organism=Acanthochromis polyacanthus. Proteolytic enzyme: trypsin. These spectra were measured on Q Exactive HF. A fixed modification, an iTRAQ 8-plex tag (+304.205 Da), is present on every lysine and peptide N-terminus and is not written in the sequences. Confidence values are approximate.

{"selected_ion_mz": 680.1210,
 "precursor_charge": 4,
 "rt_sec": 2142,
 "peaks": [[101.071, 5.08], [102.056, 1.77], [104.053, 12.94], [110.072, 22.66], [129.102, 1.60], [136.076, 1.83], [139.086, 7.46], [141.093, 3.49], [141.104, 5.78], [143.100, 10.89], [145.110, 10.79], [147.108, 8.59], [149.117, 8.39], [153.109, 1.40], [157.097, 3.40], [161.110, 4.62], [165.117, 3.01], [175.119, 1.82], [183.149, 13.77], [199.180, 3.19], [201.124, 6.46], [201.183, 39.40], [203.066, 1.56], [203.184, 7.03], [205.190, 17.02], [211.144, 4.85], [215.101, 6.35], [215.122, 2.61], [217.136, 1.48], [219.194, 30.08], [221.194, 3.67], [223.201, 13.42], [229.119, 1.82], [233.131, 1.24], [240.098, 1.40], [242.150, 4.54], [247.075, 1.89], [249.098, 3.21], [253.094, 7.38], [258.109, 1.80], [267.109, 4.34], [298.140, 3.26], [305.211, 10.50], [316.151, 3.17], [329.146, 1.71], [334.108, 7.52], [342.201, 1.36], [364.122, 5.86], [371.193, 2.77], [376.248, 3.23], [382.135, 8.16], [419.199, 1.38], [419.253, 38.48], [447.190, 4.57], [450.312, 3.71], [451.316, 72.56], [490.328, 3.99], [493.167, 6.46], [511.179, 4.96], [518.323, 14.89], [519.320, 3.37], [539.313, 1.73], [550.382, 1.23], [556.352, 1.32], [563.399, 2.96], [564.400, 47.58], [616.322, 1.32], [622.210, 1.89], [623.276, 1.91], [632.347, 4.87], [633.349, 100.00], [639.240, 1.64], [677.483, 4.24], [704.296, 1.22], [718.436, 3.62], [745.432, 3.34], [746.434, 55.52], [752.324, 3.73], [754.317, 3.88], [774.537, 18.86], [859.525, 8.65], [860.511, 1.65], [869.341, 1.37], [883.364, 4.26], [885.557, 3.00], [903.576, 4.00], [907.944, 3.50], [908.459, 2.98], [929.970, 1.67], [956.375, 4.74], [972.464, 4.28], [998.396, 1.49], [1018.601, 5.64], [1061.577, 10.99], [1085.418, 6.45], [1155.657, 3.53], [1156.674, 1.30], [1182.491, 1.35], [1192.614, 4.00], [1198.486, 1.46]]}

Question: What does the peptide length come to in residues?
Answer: 18 residues.

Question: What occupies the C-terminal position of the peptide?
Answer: The residue is lysine (K).

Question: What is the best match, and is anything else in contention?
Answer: NVDLLSDMLQEHDEPILK - 0.99

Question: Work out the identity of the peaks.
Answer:
m/z 101.07: imm. Q
m/z 102.06: imm. E
m/z 104.05: imm. M
m/z 110.07: imm. H
m/z 183.15: internal-PI-CO
m/z 201.12: internal-LS
m/z 203.07: internal-SD
m/z 211.14: internal-PI
m/z 215.10: internal-VD
m/z 229.12: internal-DL
m/z 240.10: internal-QE-H2O
m/z 242.15: internal-LQ
m/z 247.08: internal-DM
m/z 249.10: internal-EH-H2O
m/z 253.09: internal-HD
m/z 258.11: internal-QE
m/z 267.11: internal-EH
m/z 298.14: internal-LSD-H2O
m/z 305.21: tag ion
m/z 316.15: internal-LSD
m/z 334.11: internal-SDM
m/z 342.20: internal-DLL
m/z 364.12: internal-EHD-H2O
m/z 371.19: internal-LQE
m/z 382.14: internal-EHD
m/z 419.25: b(1)
m/z 447.19: internal-LSDM
m/z 451.32: y(1)
m/z 490.33: a(2)
m/z 511.18: internal-EHDE
m/z 518.32: b(2)
m/z 564.40: y(2)
m/z 616.32: b(3)-NH3
m/z 633.35: b(3)
m/z 677.48: y(3)
m/z 718.44: a(4)
m/z 746.43: b(4)
m/z 774.54: y(4)
m/z 859.53: b(5)
m/z 885.56: y(5)-H2O
m/z 903.58: y(5)
m/z 907.94: b(13)^2+
m/z 929.97: y(13)^2+
m/z 972.46: b(14)^2+
m/z 1018.60: y(6)
m/z 1061.58: b(7)
m/z 1155.66: y(7)
m/z 1192.61: b(8)

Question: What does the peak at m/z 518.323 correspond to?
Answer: Ion b(2) is the peak at m/z 518.323: the first 2 residues (NV), charge 1+.

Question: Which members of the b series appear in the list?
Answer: b1, b2, b3, b4, b5, b7, b8, b13 and b14.

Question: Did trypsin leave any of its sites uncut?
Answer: There are none.

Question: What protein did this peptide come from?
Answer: Nucleosome assembly protein 1-like 1 (A0A3Q1HDC4), residues 178 to 195; it is shared, with other genes numbering 1.